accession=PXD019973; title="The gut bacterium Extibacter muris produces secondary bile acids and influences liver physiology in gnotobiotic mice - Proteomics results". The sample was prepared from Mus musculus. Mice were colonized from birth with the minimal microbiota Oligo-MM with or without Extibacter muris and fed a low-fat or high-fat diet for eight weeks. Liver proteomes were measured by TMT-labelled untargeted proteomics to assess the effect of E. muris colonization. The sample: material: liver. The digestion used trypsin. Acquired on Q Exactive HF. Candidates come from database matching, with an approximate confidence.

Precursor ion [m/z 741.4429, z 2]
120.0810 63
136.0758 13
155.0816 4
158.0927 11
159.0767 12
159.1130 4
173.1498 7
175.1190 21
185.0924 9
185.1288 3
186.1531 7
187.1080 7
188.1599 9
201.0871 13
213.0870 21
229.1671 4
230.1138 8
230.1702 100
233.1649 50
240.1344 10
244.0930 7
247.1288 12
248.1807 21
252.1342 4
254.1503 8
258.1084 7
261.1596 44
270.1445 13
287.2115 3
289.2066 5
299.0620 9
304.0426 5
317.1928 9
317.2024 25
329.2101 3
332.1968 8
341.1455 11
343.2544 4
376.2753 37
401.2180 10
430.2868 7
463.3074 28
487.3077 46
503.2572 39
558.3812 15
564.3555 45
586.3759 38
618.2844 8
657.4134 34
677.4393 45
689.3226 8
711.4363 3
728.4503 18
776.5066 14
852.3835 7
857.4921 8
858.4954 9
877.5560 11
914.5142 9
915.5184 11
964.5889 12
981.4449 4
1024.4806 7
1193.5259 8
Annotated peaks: 376.28 y1, 463.31 y2, 564.36 y3, 677.44 y4, 776.51 y5, 877.56 y6, 964.59 y7, 261.16 b2, 332.20 b3, 401.22 b4-18, 233.16 a2, 120.08 F immonium, 230.17 tag ion
Likeliest peptide: FLASVSTVLTSK[TMT6plex]
Assignment confidence: 50%
Runners-up: FIASVSTVLTSK[TMT6plex] 50%
I/L variants: identical fragment masses.
Measured neutral mass: 1480.871 Da